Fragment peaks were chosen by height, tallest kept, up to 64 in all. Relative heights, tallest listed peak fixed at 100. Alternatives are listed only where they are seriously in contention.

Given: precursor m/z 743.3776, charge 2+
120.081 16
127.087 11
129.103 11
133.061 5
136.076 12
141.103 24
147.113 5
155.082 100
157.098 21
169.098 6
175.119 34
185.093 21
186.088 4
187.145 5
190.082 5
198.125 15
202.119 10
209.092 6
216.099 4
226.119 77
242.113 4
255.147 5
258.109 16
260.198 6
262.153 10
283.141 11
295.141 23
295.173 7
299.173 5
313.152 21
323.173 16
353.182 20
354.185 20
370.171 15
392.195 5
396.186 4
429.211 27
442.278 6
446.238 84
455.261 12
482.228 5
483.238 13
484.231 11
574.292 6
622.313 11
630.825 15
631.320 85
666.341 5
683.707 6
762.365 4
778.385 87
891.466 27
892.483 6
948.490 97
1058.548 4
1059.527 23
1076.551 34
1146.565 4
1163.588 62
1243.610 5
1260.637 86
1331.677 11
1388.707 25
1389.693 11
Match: PGAPSQGLFGQPSSR, probability 99%
Chemical formula: C64H100N20O21; Bonds covered: 13 of 14; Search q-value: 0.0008; Taxon: Homo sapiens; Observed mass: 1484.741 Da; Order taken from the database: P12-S13
Fragment annotation:
155.082  b2
948.490  y9
778.385  y7
1260.637  y12
631.320  y6
446.238  y4
226.119  b3
1163.588  y11
175.119  y1
1076.551  y10
429.211  y4-17
891.466  y8
1388.707  y14
141.103  int AP-28
1059.527  y10-17
295.141  int PSQ-18
185.093  int PS
157.098  int PS-28
313.152  int PSQ
323.173  b4
120.081  imm. F
370.171  int PSQG
630.825  y12^2
198.125  a3
283.141  int GQP
127.087  a2
622.313  y12-17^2
1331.677  y13
262.153  y2
574.292  y5
169.098  int AP
1243.610  y12-17
392.195  b5-18
299.173  int QGL
666.341  y13^2
216.099  int SQ
1146.565  y11-17
1058.548  y10-18
186.088  int QG

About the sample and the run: Sample species: Homo sapiens. The sample: strain: HEK293T; material: cells; genotype: Flag-YAP with HA-TAK1 overexpression; extract: anti-Flag immunoprecipitate (YAP). Proteins were proteolysed with trypsin. Note that the data were acquired on LTQ Orbitrap Elite with HCD fragmentation.